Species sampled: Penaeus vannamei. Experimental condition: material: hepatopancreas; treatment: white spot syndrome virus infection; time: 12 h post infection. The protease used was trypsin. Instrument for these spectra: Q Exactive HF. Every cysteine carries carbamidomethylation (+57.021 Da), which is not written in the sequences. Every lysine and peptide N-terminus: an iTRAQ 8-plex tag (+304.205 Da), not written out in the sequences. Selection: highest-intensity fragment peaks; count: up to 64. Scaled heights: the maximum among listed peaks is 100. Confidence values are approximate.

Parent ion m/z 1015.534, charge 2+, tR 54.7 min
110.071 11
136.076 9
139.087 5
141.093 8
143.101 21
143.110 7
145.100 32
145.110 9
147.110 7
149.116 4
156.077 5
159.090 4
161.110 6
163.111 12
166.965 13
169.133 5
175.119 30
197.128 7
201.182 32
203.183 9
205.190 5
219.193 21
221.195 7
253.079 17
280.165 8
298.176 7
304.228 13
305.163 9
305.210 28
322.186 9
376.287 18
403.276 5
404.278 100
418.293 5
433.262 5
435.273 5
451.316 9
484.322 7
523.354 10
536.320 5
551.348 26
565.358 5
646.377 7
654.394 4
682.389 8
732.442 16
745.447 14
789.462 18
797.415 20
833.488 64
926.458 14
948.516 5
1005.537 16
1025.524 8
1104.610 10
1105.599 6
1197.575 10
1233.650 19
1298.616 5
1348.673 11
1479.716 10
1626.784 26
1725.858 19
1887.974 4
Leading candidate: VFMDEVGDTPVTIFR
Confidence in the match: near certain, 99%
Mods: only the fixed ones
Elemental formula: C85[13C]7H144N21[15N]O27S
Monoisotopic mass: 2029.0497 Da
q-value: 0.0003
From protein: T-complex protein 1 subunit theta (C7M84_009137, A0A3R7QPD2)
Protein positions: 350-364
Taxon: Penaeus vannamei
Observed mass: 2029.053 Da
Order taken from the database: P10-V11
Peak annotations:
110.071 11 ?
136.076 9 ?
139.087 5 ?
141.093 8 ?
143.101 21 ?
143.110 7 ?
145.100 32 ?
145.110 9 ?
147.110 7 ?
149.116 4 ?
156.077 5 ?
159.090 4 ?
161.110 6 ?
163.111 12 ?
166.965 13 ?
169.133 5 internal PV-CO
175.119 30 y1
197.128 7 internal PV
201.182 32 ?
203.183 9 ?
205.190 5 ?
219.193 21 ?
221.195 7 ?
253.079 17 ?
280.165 8 internal TPV-H2O
298.176 7 internal TPV
304.228 13 ?
305.163 9 y2-NH3
305.210 28 intact tag
322.186 9 y2
376.287 18 a1
403.276 5 ?
404.278 100 b1
418.293 5 ?
433.262 5 ?
435.273 5 y3
451.316 9 ?
484.322 7 ?
523.354 10 a2
536.320 5 y4
551.348 26 b2
565.358 5 ?
646.377 7 ?
654.394 4 a3
682.389 8 b3
732.442 16 y6
745.447 14 ?
789.462 18 ?
797.415 20 b4
833.488 64 y7
926.458 14 b5
948.516 5 y8
1005.537 16 y9
1025.524 8 b6
1104.610 10 y10
1105.599 6 ?
1197.575 10 b8
1233.650 19 y11
1298.616 5 b9
1348.673 11 y12
1479.716 10 y13
1626.784 26 y14
1725.858 19 ?
1887.974 4 ?